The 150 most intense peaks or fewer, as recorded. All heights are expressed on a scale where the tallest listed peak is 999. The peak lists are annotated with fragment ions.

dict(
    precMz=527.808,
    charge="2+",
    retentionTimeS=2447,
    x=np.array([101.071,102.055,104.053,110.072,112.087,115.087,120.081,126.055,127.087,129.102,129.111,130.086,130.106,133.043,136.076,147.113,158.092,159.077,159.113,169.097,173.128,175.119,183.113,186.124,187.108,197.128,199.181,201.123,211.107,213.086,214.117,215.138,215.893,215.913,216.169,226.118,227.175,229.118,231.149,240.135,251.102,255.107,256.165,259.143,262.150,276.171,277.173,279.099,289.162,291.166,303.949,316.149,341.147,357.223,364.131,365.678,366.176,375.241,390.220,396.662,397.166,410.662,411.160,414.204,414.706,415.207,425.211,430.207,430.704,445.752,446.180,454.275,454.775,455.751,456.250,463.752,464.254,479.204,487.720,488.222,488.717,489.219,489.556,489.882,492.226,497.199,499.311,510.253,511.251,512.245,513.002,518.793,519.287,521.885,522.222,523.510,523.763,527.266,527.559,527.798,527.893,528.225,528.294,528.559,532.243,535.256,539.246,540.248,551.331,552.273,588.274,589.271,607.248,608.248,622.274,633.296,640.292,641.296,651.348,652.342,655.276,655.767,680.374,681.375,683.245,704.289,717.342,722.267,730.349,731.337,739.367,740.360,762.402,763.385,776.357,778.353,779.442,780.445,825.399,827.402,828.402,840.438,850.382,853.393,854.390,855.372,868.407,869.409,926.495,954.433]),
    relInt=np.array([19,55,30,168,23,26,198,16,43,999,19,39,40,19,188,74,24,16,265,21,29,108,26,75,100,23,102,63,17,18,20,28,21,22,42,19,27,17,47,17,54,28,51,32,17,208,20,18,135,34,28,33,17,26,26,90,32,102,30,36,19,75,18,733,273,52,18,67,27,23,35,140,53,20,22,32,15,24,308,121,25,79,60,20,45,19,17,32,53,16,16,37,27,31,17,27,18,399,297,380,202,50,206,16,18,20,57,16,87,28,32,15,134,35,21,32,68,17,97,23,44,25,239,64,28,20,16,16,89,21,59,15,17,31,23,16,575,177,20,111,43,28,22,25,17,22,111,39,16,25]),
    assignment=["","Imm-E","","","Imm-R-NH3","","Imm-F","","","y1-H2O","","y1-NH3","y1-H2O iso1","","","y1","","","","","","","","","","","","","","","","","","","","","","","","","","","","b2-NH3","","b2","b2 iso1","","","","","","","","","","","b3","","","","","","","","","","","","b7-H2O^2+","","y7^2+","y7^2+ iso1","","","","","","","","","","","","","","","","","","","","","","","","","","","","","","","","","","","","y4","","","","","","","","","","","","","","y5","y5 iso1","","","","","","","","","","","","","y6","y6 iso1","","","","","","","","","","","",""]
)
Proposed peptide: FKVETFRK
P(correct): 0.99
Calculated monoisotopic mass: 1053.5971 Da | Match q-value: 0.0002 | Taxon: Mus musculus | Measured neutral mass: 1053.601 Da

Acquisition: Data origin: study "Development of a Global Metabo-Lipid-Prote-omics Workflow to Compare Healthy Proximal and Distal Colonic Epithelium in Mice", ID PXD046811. Sample organism: Mus musculus. The sample: genotype: wild type; health: healthy. The sample was digested using trypsin. The peptide ions were fragmented by HCD; the mass spectrometer was Q Exactive HF-X.